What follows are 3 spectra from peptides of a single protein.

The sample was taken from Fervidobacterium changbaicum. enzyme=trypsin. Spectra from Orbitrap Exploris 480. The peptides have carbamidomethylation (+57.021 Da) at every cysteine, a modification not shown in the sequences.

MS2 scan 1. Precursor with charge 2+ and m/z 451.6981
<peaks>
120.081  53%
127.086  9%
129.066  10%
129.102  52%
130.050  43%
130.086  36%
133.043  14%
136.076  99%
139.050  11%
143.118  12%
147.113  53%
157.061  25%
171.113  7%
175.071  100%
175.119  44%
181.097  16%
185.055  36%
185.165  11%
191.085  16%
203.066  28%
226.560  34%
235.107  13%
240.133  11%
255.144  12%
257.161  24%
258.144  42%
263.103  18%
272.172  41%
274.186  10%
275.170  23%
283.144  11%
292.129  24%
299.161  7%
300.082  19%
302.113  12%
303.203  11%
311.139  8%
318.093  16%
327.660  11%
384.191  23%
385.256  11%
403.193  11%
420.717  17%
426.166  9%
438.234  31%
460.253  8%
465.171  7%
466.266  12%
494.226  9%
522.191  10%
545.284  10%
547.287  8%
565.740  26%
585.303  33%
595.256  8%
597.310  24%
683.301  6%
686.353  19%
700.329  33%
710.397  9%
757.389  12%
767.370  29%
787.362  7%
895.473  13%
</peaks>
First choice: DSDFYQK
Confidence: almost certain
Fragment annotation: 147.113 y1, 275.170 y2, 438.234 y3, 585.303 y4, 700.329 y5, 787.362 y6, 203.066 b2, 318.093 b3, 129.102 y1-18, 130.086 y1-17, 257.161 y2-18, 258.144 y2-17, 683.301 y5-17, 185.055 b2-18, 300.082 b3-18, 175.071 a2, 235.107 internal DF-28, 263.103 internal DF, 283.144 internal FY-28, 292.129 internal YQ, 311.139 internal FY, 426.166 internal DFY, 120.081 imm. F, 136.076 imm. Y
Another precursor seems to contribute: VCPTNAIHGEVR/3 at m/z 451.56, with 175.119 y1, 274.186 y2, 460.253 y4, 597.310 y5, 710.397 y6, 895.473 y8

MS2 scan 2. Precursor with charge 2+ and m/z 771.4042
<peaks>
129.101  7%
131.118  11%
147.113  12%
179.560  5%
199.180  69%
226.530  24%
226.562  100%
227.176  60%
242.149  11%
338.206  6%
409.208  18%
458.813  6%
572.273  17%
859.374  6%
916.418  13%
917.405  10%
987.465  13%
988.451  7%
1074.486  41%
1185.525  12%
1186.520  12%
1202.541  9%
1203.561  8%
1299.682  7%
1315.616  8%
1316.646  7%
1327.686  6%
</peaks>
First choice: ILLQSAGTWYFDK
Confidence: almost certain
Fragment annotation: 147.113 y1, 409.208 y3, 572.273 y4, 916.418 y7, 987.465 y8, 1074.486 y9, 1202.541 y10, 1315.616 y11, 227.176 b2, 129.101 y1-18, 1185.525 y10-17, 199.180 a2, 242.149 internal LQ, 1186.520 y10-17 iso1

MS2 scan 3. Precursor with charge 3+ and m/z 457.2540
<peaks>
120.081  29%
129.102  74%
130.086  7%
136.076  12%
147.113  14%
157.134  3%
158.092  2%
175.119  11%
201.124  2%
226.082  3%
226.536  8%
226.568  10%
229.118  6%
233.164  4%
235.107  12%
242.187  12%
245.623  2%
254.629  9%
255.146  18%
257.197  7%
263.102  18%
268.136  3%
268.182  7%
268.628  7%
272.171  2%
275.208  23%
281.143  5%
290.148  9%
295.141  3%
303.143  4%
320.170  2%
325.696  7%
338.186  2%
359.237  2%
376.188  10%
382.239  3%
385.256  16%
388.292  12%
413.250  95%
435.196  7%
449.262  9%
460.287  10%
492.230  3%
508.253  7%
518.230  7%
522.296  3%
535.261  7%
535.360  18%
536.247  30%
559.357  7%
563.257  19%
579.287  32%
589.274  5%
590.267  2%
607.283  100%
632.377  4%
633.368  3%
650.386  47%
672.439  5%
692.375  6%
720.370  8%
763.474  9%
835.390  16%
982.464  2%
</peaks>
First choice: YRDTAIDFLKK
Confidence: almost certain
Fragment annotation: 147.113 y1, 275.208 y2, 388.292 y3, 535.360 y4, 268.182 y4^2+, 650.386 y5, 325.696 y5^2+, 763.474 y6, 382.239 y6^2+, 320.170 b2, 435.196 b3, 536.247 b4, 268.628 b4^2+, 607.283 b5, 720.370 b6, 835.390 b7, 982.464 b8, 129.102 y1-18, 130.086 y1-17, 257.197 y2-18, 632.377 y5-18, 633.368 y5-17, 303.143 b2-17, 518.230 b4-18, 589.274 b5-18, 295.141 b5-18^2+, 508.253 a4, 579.287 a5, 692.375 a6, 201.124 internal ID-28, 229.118 internal ID, 235.107 internal DF-28, 242.187 internal LK, 263.102 internal DF, 376.188 internal IDF, 120.081 imm. F, 136.076 imm. Y

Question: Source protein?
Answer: Sugar ABC transporter substrate-binding protein (CBS1_03595, A0ABX5QR18).

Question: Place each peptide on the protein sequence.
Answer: ILLQSAGTWYFDK (196-208), YRDTAIDFLKK (309-319), DSDFYQK (324-330).

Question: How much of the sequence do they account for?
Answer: Coverage by residue: 31 of 419 (7%).